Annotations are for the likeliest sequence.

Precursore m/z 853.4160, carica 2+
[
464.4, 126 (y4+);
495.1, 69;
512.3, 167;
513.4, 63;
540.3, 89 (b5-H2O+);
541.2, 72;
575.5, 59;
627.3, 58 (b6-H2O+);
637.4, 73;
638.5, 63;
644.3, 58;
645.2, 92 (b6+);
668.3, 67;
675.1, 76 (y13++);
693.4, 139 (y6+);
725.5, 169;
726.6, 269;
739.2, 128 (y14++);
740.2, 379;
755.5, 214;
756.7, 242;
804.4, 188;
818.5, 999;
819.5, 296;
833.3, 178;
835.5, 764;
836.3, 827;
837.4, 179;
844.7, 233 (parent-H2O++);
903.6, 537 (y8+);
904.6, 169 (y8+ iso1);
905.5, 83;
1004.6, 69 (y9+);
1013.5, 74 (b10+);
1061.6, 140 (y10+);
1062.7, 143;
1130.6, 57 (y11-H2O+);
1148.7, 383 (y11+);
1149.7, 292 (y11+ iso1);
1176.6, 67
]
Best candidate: [Formyl]-NSQTVSGTPITQTESK (confidence 20%) or NS[Formyl]QTVSGTPITQTESK (confidence 15%) or another sequence or form (confidence 65%)
Precursor neutral mass: 1704.817 Da

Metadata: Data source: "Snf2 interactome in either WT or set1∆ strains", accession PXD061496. Sample species: Saccharomyces cerevisiae. Conditions of this sample: material: Snf2-GFP affinity purification; extract: GFP nanobody pull-down, in-gel trypsin digest. Proteins were cut into peptides with trypsin. MS/MS acquired on Orbitrap Fusion. Fragment m/z values are accurate only to about 0.5.